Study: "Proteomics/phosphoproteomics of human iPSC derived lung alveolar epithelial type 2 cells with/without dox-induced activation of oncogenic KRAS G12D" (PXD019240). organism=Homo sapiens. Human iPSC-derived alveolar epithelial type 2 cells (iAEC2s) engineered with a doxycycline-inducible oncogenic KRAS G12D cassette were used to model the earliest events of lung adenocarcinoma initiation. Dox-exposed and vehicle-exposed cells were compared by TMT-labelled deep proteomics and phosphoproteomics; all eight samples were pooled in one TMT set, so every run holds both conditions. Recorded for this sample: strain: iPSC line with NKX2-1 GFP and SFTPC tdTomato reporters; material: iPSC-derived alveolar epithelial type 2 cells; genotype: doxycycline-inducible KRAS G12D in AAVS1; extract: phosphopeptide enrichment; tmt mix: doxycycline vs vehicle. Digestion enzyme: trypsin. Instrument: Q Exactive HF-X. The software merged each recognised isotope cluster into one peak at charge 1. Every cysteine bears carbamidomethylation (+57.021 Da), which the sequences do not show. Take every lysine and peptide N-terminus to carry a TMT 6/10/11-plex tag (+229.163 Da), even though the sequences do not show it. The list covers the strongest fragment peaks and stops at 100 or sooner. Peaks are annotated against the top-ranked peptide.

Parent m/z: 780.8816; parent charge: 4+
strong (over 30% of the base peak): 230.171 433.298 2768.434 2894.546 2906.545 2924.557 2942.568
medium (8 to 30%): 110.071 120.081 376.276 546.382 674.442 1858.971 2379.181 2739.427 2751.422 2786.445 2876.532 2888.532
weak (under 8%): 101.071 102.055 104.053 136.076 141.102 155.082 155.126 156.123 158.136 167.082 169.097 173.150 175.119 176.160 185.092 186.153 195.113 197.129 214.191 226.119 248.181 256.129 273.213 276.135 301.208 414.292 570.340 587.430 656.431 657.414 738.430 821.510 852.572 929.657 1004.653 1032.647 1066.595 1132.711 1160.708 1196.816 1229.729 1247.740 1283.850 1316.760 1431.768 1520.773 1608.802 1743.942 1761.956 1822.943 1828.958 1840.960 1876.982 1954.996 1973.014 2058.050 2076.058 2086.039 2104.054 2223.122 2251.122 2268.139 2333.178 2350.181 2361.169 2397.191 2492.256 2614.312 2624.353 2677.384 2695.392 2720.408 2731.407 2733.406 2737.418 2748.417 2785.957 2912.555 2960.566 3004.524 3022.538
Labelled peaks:
101.07	Q immonium
104.05	M immonium
120.08	F immonium
230.17	whole tag
273.21	a1
301.21	b1
376.28	y1
414.29	b2
433.30	y2
546.38	y3
570.34	b4-H2O
656.43	y4-H2O
657.41	y4-NH3
674.44	y4
821.51	y5
1004.65	a6
1032.65	b6
1066.60	y7
1132.71	a7
1160.71	b7
1229.73	b8-H2O
1247.74	b8
1316.76	b9-H3PO4
1608.80	y12-H3PO4
Proposed peptides:
1) ALSSSKQSS[+79.9663]S[+79.9663]SRDDNMFQIGK (40%)
2) ALSSSKQSS[+79.9663]SS[+79.9663]RDDNMFQIGK (40%)
3) ALSSSKQS[+79.9663]SSS[+79.9663]RDDNMFQIGK (5%)
These differ only in where the modification sits.
Protein match: Activated RNA polymerase II transcriptional coactivator p15 (SUB1, P53999)